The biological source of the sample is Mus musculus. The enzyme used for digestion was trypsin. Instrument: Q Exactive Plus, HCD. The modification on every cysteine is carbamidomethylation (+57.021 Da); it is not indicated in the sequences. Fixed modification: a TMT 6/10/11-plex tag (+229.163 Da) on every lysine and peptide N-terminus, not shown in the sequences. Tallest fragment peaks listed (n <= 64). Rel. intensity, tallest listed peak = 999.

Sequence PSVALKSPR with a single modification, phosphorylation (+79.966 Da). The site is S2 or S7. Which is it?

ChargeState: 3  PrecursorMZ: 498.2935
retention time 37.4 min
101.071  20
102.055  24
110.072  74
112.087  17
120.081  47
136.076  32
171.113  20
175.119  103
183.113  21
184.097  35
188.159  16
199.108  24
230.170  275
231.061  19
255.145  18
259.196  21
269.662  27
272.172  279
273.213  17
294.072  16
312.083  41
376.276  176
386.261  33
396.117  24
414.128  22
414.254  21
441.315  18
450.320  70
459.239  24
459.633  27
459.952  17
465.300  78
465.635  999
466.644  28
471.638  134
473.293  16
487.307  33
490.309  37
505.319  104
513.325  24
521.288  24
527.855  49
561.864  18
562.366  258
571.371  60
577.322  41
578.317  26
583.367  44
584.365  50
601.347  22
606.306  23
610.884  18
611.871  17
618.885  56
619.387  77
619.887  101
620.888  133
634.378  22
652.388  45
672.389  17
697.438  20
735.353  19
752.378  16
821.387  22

The modification is on S7: PSVALKS[+79.9663]PR. b3 at 513.325, b6++ at 527.855 and b4 at 584.365 will fit S7 but will not fit S2.

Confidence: 99%
What each peak is:
mz,ion
112.087,Imm-R-NH3
171.113,int VA
175.119,y1
230.170,intact tag
255.145,y2-NH3
272.172,y2
386.261,a2
414.254,b2
465.635,precursor-H3PO4+++
513.325,b3
527.855,b6++
562.366,b7-H3PO4++
584.365,b4
697.438,b5